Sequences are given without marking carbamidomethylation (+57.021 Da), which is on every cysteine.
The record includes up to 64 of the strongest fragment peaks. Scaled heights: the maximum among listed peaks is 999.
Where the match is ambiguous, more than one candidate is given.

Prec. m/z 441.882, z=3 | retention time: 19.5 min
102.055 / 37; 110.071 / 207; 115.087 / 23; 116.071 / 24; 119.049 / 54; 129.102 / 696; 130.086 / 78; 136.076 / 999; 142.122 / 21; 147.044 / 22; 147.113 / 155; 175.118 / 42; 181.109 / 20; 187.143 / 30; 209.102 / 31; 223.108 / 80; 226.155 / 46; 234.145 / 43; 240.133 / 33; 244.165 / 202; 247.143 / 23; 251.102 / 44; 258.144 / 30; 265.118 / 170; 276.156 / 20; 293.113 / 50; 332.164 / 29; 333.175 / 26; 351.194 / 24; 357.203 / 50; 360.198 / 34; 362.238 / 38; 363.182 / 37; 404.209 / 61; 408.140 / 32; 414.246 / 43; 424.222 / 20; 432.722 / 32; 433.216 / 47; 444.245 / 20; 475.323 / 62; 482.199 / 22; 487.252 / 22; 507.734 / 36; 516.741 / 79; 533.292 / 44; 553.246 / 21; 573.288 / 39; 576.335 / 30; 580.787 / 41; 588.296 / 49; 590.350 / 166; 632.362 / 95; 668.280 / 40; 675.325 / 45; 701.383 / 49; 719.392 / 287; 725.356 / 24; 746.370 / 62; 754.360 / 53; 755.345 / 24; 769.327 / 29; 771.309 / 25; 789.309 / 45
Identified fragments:
y1 +K	147.113
y2 +P	244.165
y4 +NE	487.252
y5 +T	588.296
y6 +H	725.356
y6^2+	363.182
y9^2+ +GSY	516.741
y10^2+ +K	580.787
y1-H2O	129.102
y1-NH3	130.086
y2-H2O	226.155
y9-H2O^2+	507.734
b3-NH3	332.164
internal HTNE	482.199
immonium E	102.055
immonium H	110.071
immonium Y	136.076
First choice: YKGSYHTNEPK
Probability: 99%
Molecular formula: C59H86N16O19
Monoisotopic mass: 1322.6255 Da
Intensity explained: 55%
Cleavages seen: 7 of 10
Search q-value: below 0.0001
Order not shown by the fragments: G3-Y5, N8-E9

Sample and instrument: This one is from Mus musculus. Recorded for this sample: genotype: wild type; material: forebrain; extract: integral membrane fraction (carbonate-extracted); time: adult. Proteolysis: trypsin.